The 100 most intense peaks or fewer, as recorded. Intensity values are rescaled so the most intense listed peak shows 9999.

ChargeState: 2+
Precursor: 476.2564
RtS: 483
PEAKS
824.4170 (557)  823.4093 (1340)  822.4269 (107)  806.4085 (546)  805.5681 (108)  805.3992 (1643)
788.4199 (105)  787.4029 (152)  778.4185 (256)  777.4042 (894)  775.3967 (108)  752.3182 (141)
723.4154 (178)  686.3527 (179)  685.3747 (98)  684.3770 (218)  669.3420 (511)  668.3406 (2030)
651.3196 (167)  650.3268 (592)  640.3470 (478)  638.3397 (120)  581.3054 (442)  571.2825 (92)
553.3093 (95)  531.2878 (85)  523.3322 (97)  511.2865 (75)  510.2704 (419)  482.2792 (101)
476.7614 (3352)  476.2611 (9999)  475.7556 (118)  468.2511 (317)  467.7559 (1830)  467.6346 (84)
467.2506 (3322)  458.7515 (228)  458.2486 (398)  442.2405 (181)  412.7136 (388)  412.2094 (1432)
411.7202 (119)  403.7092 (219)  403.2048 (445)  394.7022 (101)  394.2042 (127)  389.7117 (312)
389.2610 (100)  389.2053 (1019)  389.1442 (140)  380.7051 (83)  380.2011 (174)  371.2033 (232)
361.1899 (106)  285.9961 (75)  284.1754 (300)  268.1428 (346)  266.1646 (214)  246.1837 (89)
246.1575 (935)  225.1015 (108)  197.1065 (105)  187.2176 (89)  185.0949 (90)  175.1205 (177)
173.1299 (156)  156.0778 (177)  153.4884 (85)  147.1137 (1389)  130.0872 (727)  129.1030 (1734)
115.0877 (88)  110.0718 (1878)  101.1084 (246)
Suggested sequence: [-17.0265]-QRLEASHK
Reliability: 0.99
Theoretical neutral mass: 950.4934 Da; Error: +5.1 ppm; Backbone bonds with an ion: 6 of 7; Protein match: NAD-dependent epimerase (C3Y92_03590, A0A4P6HGZ1); Protein positions: 51-58; Observed mass: 950.498 Da; Residues whose order the peaks leave open: Q1-R2
Labelled peaks: parent-H2O²⁺ (467.2506), b6 (668.3406), immonium H (110.0718), parent-H2O²⁺+i (467.7559), y1-H2O (129.1030), b7 (805.3992), y1 (147.1137), a7 (777.4042), y1-NH3 (130.0872), b6-H2O (650.3268), b7+i (806.4085), b6+i (669.3420), a6 (640.3470), b7²⁺ (403.2048), b5 (581.3054), b4 (510.2704), b2 (268.1428), y2 (284.1754), immonium K (101.1084), y3 (371.2033), b7²⁺+i (403.7092), y6 (684.3770), y2-H2O (266.1646), y4 (442.2405), b6-NH3 (651.3196), b7-H2O (787.4029), b7-H2O²⁺ (394.2042), int. SH (225.1015), int. SH-CO (197.1065), b7-H2O²⁺+i (394.7022), y6+i (685.3747), a5 (553.3093), y5 (571.2825)

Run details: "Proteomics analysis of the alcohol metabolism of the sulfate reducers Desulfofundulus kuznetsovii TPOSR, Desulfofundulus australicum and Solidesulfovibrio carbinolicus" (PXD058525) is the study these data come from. The sample: material: cells; genotype: wild type; treatment: electron donor: methanol; dose: 20 mM; medium: sulfate basal medium with cobalt and vitamin B12; time: mid-exponential phase. Peptides were generated by digestion with trypsin. Instrument: Orbitrap Exploris 480; fragmentation: HCD.